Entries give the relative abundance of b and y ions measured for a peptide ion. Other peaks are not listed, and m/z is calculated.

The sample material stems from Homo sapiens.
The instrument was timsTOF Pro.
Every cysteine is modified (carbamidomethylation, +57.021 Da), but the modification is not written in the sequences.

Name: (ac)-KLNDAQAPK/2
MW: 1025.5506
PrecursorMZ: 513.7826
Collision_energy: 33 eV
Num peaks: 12
244.166 61 y2
284.197 54 b2
315.203 49 y3
398.240 37 b3
513.267 44 b4
514.298 60 y5
584.304 53 b5
629.325 35 y6
712.362 29 b6
743.368 100 y7
783.400 19 b7
856.452 40 y8

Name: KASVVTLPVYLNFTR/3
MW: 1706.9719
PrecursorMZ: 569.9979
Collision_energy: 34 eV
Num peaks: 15
276.167 80 y2
293.682 89 b6(2+)
386.240 29 b4
423.235 43 y3
485.308 71 b5
537.278 85 y4
586.356 61 b6
586.358 93 b11(2+)
650.362 67 y5
699.440 44 b7
796.493 51 b8
813.425 100 y6
895.561 56 b9
912.494 90 y7
1009.547 10 y8

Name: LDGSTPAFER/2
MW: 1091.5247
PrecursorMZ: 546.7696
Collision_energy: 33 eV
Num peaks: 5
619.320 55 y5
720.367 88 y6
807.400 45 y7
864.421 93 y8
979.448 100 y9

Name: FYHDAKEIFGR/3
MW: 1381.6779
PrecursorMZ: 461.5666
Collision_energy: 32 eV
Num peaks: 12
232.140 48 y2
379.209 65 y3
446.203 49 b7(2+)
448.198 43 b3
492.293 65 y4
536.780 61 y9(2+)
563.225 49 b4
621.336 100 y5
634.262 27 b5
749.430 67 y6
820.468 85 y7
935.495 68 y8

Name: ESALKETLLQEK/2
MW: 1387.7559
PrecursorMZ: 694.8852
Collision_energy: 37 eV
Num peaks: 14
276.155 100 y2
288.119 97 b3
404.214 22 y3
517.298 88 y4
529.298 47 b5
630.382 69 y5
658.341 92 b6
759.388 43 b7
860.472 45 y7
872.472 97 b8
985.556 54 b9
988.567 52 y8
1101.651 22 y9
1172.688 20 y10

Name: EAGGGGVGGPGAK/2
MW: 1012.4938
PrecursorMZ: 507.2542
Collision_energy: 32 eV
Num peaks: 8
372.224 52 y4
429.246 71 y5
486.267 50 y6
585.336 65 y7
642.357 33 y8
699.378 91 y9
813.421 88 y11
884.458 100 y12

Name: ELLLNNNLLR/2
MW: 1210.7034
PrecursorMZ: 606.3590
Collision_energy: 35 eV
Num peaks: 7
243.134 56 b2
469.302 21 b4
515.330 34 y4
629.373 39 y5
743.416 97 y6
856.500 100 y7
969.584 66 y8

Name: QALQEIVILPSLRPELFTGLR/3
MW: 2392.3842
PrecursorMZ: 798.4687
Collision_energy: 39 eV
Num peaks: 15
313.187 35 b3
570.288 46 b5
683.372 39 b6
693.399 56 y12(2+)
749.941 85 y13(2+)
782.441 31 b7
806.483 29 y14(2+)
856.017 45 y15(2+)
895.525 15 b8
912.559 50 y16(2+)
977.080 38 y17(2+)
1025.091 33 b18(2+)
1041.109 100 y18(2+)
1097.651 26 y19(2+)
1133.170 44 y20(2+)

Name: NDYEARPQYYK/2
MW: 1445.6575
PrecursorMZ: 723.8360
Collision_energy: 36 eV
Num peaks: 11
310.176 100 y2
522.183 41 b4
698.351 74 y5
749.321 40 b6
846.374 48 b7
854.452 33 y6
925.489 79 y7
974.433 26 b8
1054.532 36 y8
1137.496 8 b9
1300.559 33 b10

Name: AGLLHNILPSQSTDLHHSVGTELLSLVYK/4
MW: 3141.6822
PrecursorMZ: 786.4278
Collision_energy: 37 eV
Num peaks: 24
310.176 21 y2
409.245 20 y3
492.293 31 b5
606.336 58 b6
609.361 32 y5
719.420 24 b7
722.445 17 y6
723.404 36 y13(2+)
791.933 27 y14(2+)
832.504 100 b8
835.529 19 y7
956.512 15 y17(2+)
964.571 21 y8
1000.028 11 y18(2+)
1016.589 27 b10
1065.619 15 y9
1107.574 17 y20(2+)
1122.641 40 y10
1144.647 33 b11
1154.588 27 b22(2+)
1156.100 25 y21(2+)
1211.130 29 b23(2+)
1445.800 15 y13
1507.819 3 y27(2+)

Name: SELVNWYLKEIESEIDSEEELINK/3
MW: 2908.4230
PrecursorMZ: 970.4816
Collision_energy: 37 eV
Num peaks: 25
217.082 54 b2
330.166 38 b3
374.240 29 y3
429.234 39 b4
487.324 47 y4
543.277 35 b5
616.366 22 y5
703.338 100 y12(2+)
745.409 4 y6
752.888 44 b12(2+)
796.404 37 b13(2+)
860.925 74 b14(2+)
874.452 28 y7
892.420 28 b7
917.467 36 b15(2+)
961.484 47 y8
1005.504 26 b8
1018.497 26 b17(2+)
1076.511 36 y9
1189.595 12 y10
1241.105 39 y20(2+)
1268.603 28 b21(2+)
1325.145 41 b22(2+)
1375.726 34 b11
1405.669 31 y12

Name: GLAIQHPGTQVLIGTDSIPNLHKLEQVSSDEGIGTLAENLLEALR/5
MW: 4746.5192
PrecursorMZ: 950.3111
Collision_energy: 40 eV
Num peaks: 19
414.751 17 y7(2+)
488.283 72 y4
514.790 61 y9(2+)
551.804 88 b11(2+)
571.332 58 y10(2+)
601.367 42 y5
608.346 67 b12(2+)
620.352 82 b6
664.888 43 b13(2+)
714.451 30 y6
743.922 100 b15(2+)
801.436 65 b16(2+)
828.494 53 y7
944.487 89 y18(2+)
957.536 60 y8
1028.573 83 y9
1102.600 51 b11
1242.705 49 y11
1299.727 64 y12

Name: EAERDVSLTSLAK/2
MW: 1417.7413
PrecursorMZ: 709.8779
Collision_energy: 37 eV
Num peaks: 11
218.150 100 y2
418.266 65 y4
519.314 51 y5
601.258 66 b5
700.326 53 b6
719.430 35 y7
933.525 38 y9
1001.490 51 b9
1088.522 55 b10
1201.606 64 b11
1272.643 25 b12